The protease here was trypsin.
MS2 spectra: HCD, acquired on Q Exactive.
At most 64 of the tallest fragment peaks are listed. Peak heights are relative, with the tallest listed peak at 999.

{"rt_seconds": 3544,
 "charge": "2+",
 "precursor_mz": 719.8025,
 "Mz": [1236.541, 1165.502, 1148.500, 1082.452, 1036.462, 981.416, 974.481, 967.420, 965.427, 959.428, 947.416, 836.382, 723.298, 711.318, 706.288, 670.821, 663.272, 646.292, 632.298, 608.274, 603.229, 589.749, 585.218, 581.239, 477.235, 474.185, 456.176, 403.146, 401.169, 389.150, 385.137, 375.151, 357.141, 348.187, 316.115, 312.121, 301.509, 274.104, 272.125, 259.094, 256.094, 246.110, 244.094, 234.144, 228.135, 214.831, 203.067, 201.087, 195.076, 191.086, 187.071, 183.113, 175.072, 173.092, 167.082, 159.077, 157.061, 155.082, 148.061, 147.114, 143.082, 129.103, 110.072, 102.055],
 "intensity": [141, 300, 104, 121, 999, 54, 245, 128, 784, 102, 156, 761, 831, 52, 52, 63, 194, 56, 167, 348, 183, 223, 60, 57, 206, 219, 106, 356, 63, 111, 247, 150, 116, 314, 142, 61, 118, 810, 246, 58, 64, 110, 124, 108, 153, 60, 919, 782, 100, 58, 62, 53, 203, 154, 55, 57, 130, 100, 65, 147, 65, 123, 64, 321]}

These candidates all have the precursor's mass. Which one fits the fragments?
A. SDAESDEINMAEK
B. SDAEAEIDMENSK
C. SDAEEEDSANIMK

B

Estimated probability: 0.99
Annotated peaks:
1036.46  y9
203.07  b2
723.30  y6
274.10  b3
965.43  y8
201.09  int AE
836.38  y7
403.15  b4
608.27  y5
102.06  imm. E
348.19  y3
1165.50  y10
385.14  b4-18
272.13  int AEA
474.19  b5
477.24  y4
175.07  a2
603.23  b6
947.42  y8-18
173.09  int AE-28
375.15  a4
147.11  y1
316.12  int DAE
1236.54  y11
244.09  int EN
129.10  y1-18
246.11  a3
234.14  y2
456.18  b5-18
256.09  b3-18
401.17  int AEAE
187.07  int DA
585.22  b6-18
159.08  int DA-28